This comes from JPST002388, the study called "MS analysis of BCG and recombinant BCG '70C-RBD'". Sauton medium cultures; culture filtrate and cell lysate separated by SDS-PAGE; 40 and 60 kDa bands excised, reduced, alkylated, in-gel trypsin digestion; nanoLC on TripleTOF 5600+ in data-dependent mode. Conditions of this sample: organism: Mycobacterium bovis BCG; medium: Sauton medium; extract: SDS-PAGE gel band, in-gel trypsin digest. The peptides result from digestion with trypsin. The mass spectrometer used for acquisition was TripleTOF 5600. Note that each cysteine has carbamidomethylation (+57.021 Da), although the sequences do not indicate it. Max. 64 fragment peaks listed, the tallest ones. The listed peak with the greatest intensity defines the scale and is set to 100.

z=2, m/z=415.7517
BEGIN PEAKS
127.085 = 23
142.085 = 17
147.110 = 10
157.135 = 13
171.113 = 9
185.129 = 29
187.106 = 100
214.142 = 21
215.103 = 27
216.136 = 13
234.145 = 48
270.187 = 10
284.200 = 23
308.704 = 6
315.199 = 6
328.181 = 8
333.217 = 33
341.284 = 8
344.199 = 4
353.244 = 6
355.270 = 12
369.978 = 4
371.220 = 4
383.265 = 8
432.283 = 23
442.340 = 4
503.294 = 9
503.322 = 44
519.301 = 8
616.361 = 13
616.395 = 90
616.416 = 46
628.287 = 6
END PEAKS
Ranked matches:
1) DVLAVVSK | 99%
Formula: C37H67N9O12; Theoretical neutral mass: 829.4909 Da; Bonds covered: 6 of 7; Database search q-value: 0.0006; Measured neutral mass: 829.489 Da
Fragment annotation: y1 147.11, int. LA-CO 157.14, int. AV 171.11, int. LA 185.13, a2 187.11, b2 215.10, y2-H2O 216.14, y2 234.15, y6(2+) 308.70, y3-H2O 315.20, b3 328.18, y3 333.22, int. VLAV 383.27, y4 432.28, y5 503.32, y6 616.40